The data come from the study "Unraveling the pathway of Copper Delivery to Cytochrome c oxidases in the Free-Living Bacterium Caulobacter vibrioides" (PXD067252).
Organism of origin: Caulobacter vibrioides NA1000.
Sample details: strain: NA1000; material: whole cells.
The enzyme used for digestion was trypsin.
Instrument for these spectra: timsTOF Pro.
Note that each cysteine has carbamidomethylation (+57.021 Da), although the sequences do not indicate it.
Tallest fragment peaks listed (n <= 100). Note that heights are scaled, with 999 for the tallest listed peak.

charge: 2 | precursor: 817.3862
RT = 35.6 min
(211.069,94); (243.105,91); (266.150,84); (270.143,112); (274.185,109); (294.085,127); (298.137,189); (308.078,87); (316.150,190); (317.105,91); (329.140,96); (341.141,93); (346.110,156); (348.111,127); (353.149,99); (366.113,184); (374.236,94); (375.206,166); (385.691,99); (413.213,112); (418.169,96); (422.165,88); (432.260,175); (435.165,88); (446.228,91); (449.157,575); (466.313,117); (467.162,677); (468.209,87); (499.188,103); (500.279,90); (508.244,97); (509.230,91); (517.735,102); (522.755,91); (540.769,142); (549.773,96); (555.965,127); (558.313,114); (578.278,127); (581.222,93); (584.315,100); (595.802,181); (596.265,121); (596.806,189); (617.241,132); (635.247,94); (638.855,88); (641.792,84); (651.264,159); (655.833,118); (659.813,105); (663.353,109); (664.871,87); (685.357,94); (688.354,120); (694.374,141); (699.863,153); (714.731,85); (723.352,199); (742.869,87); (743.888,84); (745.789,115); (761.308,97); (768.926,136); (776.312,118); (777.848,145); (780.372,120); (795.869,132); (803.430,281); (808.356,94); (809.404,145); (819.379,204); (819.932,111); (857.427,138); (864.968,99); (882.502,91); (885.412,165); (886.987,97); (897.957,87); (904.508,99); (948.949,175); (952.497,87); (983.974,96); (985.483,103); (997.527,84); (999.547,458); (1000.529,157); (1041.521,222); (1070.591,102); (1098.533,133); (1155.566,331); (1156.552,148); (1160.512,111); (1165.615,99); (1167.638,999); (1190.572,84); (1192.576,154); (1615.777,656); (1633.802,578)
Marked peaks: 274.185 (y2) | 298.137 (b3-18) | 316.150 (b3) | 432.260 (y4) | 540.769 (y11-18(2+)) | 549.773 (y11(2+)) | 578.278 (y12(2+)) | 659.813 (y13(2+)) | 1041.521 (y10) | 1098.533 (y11) | 1155.566 (y12)
Ranked matches:
- DSLYGGGGAYNFGTVR 90%
Intensity explained: 12% | Bonds covered: 6 of 15 | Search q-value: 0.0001 | Source protein: TonB-dependent receptor (CCNA_00700, A0A0H3C632) | Species: Caulobacter vibrioides | Precursor neutral mass: 1632.758 Da | Order taken from the database: D1-L3, G7-F12, G13-T14, V15-R16